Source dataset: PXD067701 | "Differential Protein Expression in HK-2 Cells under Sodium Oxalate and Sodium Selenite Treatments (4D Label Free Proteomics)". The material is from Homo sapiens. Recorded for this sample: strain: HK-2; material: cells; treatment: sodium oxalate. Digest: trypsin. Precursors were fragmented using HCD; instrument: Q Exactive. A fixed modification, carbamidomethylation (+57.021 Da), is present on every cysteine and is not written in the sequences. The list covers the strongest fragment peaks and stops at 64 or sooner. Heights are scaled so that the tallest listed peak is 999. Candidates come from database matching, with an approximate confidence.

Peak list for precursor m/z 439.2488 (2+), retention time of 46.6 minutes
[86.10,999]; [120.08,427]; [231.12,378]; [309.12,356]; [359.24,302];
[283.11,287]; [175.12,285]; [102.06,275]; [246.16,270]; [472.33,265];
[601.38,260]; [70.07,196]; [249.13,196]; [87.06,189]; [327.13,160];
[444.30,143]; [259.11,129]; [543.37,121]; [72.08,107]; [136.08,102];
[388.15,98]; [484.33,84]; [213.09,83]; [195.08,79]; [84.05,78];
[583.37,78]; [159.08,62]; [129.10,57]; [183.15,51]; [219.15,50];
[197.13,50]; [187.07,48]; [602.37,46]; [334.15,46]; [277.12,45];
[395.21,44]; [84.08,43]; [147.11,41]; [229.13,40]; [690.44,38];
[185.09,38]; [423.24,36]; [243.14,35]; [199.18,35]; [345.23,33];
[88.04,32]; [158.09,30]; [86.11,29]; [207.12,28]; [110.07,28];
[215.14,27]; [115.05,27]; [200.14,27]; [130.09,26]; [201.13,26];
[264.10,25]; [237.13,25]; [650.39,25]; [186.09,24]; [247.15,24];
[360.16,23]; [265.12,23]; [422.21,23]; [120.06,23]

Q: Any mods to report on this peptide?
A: Negative.

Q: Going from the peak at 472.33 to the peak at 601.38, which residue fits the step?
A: Delta = 129.05; match: glutamate (E) (residue mass 129.04).

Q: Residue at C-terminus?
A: R (arginine).

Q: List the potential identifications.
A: EFELLAR
Confidence: 99%
Alternatives: none close

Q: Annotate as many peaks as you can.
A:
175.12 y1
246.16 y2
359.24 y3
472.33 y4
601.38 y5
277.12 b2
158.09 y1-NH3
229.13 y2-NH3
583.37 y5-H2O
259.11 b2-H2O
388.15 b3-H2O
102.06 a1
249.13 a2
215.14 EL-CO internal
243.14 EL internal
84.05 imm E-H2O
86.10 imm L/I
120.08 imm F